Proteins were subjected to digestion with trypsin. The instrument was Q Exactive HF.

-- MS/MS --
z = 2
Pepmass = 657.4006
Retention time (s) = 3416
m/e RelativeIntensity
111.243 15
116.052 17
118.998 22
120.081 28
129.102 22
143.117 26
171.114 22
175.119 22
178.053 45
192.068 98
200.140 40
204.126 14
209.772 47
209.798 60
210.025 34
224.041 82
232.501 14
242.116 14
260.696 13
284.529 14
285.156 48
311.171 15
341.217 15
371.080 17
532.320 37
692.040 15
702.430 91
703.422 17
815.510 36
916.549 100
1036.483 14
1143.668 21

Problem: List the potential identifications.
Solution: AVNITLGLPFIR
Confidence: 99%

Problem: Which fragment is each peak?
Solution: [(916.549, "y8+"), (702.430, "y6+"), (285.156, "b3+"), (532.320, "y4+"), (815.510, "y7+"), (120.081, "imm F"), (143.117, "a2+"), (175.119, "y1+"), (171.114, "b2+"), (1143.668, "y10+")]